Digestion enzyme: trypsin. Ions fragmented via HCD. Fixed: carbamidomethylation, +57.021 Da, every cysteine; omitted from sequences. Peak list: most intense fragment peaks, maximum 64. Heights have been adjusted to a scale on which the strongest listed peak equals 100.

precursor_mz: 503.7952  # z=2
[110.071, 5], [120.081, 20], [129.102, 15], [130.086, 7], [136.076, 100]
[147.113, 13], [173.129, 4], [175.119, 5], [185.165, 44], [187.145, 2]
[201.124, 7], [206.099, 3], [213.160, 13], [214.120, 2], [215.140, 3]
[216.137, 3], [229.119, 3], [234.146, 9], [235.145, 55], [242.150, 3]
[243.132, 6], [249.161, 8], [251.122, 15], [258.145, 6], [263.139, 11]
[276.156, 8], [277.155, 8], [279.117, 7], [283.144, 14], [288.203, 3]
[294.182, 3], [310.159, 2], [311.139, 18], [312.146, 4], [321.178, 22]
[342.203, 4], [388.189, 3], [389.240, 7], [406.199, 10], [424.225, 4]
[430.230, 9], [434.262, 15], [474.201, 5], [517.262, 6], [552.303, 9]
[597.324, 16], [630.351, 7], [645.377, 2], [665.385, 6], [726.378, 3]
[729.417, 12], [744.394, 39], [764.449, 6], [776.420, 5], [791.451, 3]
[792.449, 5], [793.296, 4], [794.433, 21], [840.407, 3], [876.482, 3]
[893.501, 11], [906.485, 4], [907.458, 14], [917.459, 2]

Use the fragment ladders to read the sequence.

Converting the precursor at m/z 503.7952 (2+) to neutral mass gives 1005.576 Da.

y series read C-terminus first; origin at water plus a proton (19.018):
y1 147.113: +128.095 = K
y2 276.156: +129.043 = E
y3 389.240: +113.084 = L/I
y4 552.303: +163.063 = Y
y5 665.385: +113.082 = L/I
y6 794.433: +129.048 = E
y7 893.501: +99.068 = V
Taking the last y ion from MH+ leaves 113.08 = L/I

b fragments, read from the N-terminus, starting with one proton (1.007):
b2 213.160: +212.153 = a gap consistent with L/I + V
b3 342.203: +129.043 = E

Matched peptide: IVELYIEK. Calculated mass: 1005.575 Da. Telling L from I takes more than these masses.

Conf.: 99%
Matched peaks: {"147.113": "y1", "276.156": "y2", "389.240": "y3", "552.303": "y4", "665.385": "y5", "794.433": "y6", "893.501": "y7", "213.160": "b2", "342.203": "b3", "129.102": "y1-H2O", "130.086": "y1-NH3", "258.145": "y2-H2O", "776.420": "y6-H2O", "185.165": "a2", "388.189": "int ELY-H2O", "406.199": "int ELY", "136.076": "imm. Y"}
Looks chimeric with: VYFYLSSK/2 at m/z 503.77, with y2 234.146, b2 263.139, y3 321.178, y4 434.262, y5 597.324, y6 744.394, y7 907.458